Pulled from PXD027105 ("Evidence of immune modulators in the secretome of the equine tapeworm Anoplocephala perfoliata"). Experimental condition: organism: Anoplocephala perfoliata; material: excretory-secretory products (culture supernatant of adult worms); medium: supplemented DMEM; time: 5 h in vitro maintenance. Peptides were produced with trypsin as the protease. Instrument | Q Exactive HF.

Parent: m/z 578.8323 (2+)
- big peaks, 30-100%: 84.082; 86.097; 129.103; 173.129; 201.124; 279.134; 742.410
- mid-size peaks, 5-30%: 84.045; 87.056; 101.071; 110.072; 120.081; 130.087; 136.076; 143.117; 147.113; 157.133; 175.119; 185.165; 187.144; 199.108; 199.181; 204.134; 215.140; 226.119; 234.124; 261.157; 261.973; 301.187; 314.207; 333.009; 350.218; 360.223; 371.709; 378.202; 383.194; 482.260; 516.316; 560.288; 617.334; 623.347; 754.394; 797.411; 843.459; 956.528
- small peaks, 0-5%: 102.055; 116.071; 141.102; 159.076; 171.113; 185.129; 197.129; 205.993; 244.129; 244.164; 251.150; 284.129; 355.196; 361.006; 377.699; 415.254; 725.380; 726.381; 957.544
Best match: SLITPEGVVNK (99%)
Formula: C51H89N13O17
Calculated monoisotopic mass: 1155.6499 Da
Explained intensity: 61%
Neutral mass: 1155.650 Da
Ions assigned: imm L/I (86.097), b_2+ (201.124), a_2+ (173.129), y_7+ (742.410), y_1-H2O+ (129.103), imm K-NH3 (84.082), y_8+ (843.459), y_1+ (147.113), y_7++ (371.709), IT internal (215.140), imm E-H2O (84.045), y_1-NH3+ (130.087), y_5+ (516.316), PEGV internal (383.194), IT-CO internal (187.144), y_2+ (261.157), y_3+ (360.223), b_3+ (314.207), PEGVV internal (482.260), TP internal (199.108), imm N (87.056), b_6-H2O+ (623.347), IT-H2O internal (197.129), imm E (102.055), b_4+ (415.254), TP-CO internal (171.113), y_2-NH3+ (244.129), y_7-NH3+ (725.380)